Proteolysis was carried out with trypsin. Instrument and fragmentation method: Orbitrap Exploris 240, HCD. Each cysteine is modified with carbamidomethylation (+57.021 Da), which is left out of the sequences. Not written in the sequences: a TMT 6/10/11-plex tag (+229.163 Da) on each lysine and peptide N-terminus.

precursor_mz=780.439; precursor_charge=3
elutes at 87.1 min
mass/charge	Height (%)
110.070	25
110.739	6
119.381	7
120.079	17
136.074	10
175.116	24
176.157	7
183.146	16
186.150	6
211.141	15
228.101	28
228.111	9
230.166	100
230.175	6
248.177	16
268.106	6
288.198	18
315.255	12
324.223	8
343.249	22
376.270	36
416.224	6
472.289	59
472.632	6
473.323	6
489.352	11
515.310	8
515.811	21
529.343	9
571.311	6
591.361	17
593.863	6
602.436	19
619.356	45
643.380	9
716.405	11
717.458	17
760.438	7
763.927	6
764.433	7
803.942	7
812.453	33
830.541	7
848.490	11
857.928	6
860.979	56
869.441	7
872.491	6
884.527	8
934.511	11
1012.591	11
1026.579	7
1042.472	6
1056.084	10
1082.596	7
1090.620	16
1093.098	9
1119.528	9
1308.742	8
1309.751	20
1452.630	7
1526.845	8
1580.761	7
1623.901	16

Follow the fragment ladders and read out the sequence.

Neutral mass 2338.295 Da (precursor m/z 780.439, 3+).

y series | from C-terminus | start H2O + H+ (19.018):
y1 376.270: +357.252 = K(+229.16)
y2 489.352: +113.082 = L/I
y3 602.436: +113.084 = L/I
y4 717.458: +115.022 = D
y5 830.541: +113.083 = L/I
y ion 1526.845: +696.304 = a gap that this step does not resolve
y ion 1623.901: +97.056 = P
Taking the last y ion from MH+ leaves 715.40 = a gap that this step does not resolve

b ladder (N-terminus first), start = proton (1.007):
b1 343.249: +342.242 = L/I with the terminal +229.16
b2 472.289: +129.040 = E
b3 619.356: +147.067 = F
b4 716.405: +97.049 = P

Putting the steps together: LEFPP[gap 696.304]LDLLK. This is not a full sequence. L = Leu or Ile.

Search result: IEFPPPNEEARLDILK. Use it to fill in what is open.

696.304 Da is PNEEAR, whose residues add up to 696.319.
Whole peptide: calculated 2338.330 Da, measured 2338.295.

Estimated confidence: 99%
Assigned peaks: {"376.270": "y1", "489.352": "y2", "602.436": "y3", "717.458": "y4", "830.541": "y5", "529.343": "y7^2", "593.863": "y8^2", "1526.845": "y11", "763.927": "y11^2", "1623.901": "y12", "812.453": "y12^2", "860.979": "y13^2", "934.511": "y14^2", "343.249": "b1", "472.289": "b2", "619.356": "b3", "716.405": "b4", "869.441": "b13^2", "803.942": "y12-NH3^2", "315.255": "a1", "591.361": "a3", "120.079": "imm(F)", "230.166": "whole tag", "764.433": "y11^2 13C"}